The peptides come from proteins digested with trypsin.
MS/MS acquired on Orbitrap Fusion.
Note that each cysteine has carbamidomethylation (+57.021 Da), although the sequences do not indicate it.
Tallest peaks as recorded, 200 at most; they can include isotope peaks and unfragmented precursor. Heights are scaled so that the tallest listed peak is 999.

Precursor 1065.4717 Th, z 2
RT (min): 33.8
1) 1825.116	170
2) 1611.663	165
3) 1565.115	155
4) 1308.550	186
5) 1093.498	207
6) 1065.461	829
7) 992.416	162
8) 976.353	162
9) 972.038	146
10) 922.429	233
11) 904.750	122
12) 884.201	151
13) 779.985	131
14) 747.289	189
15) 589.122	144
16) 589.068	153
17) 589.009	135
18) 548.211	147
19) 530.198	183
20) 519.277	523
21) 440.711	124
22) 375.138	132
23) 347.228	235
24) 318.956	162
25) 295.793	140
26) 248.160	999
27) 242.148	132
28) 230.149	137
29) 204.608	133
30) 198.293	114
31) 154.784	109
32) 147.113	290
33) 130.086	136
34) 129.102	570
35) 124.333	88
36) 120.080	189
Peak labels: y2 248.160, y1-H2O 129.102, y5 519.277, y1 147.113, y3 347.228, y17(2+) 922.429, imm. F 120.080, b13 1308.550, b7-H2O 530.198, b16 1611.663, b20(2+) 992.416, b7 548.211, y2-H2O 230.149, y1-NH3 130.086
Match: GGGDGGFFLNDRDSTDGDVTK
Estimated probability: 0.90
Modifications: none | Elemental formula: C88H132N26O36 | Precursor mass error: -0.4 ppm | Matched intensity: 52% | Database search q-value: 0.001 | Precursor neutral mass: 2128.929 Da